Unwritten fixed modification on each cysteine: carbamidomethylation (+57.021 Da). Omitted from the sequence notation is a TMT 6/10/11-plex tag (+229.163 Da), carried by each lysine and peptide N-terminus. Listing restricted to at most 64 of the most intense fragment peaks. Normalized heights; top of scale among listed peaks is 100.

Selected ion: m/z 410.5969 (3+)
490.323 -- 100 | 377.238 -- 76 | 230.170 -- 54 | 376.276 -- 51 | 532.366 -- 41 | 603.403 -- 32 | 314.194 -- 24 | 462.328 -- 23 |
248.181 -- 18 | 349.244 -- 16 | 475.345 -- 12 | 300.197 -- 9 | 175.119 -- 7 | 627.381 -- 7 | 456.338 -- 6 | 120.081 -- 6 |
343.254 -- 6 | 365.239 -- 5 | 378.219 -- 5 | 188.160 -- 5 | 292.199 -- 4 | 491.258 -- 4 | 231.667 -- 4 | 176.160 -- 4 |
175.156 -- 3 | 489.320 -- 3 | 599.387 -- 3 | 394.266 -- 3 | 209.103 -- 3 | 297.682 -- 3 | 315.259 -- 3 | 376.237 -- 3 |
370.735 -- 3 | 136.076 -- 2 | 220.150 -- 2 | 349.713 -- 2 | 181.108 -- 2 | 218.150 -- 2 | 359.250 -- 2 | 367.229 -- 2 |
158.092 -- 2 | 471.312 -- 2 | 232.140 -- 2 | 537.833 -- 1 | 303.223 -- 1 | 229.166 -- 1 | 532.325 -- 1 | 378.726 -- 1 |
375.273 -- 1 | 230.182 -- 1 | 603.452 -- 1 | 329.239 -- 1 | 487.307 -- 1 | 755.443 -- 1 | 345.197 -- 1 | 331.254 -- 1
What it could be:
1) FIHAGVK [very high]
Theoretical neutral mass: 1228.7698 Da; Source protein: Serine/threonine-protein phosphatase CPPED1 (CPPED1, Q9BRF8); Protein positions: 235-241; Protein's organism: Homo sapiens; Measured neutral mass: 1228.769 Da; Residues whose order the peaks leave open: none
Peak annotations: F immonium (120.081), int HA-CO (181.108), int HA (209.103), whole tag (230.170), b3²⁺ (314.194), a1 (349.244), b4²⁺ (349.713), y1-NH3 (359.250), y5²⁺ (370.735), y1 (376.276), b1 (377.238), a2 (462.328), y2 (475.345), b2 (490.323), y3 (532.366), a3 (599.387), y4 (603.403), b3 (627.381), b5 (755.443)

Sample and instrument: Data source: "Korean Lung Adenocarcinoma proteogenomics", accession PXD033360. The sample material stems from Homo sapiens. Experimental condition: material: lung tissue; clinical group: never-smoker lung adenocarcinoma without EGFR or ALK alteration; extract: tryptic peptides, high-pH reversed-phase fraction, global proteome; fraction: 2. The proteins had been digested by trypsin. Spectra from Q Exactive, fragmentation method HCD.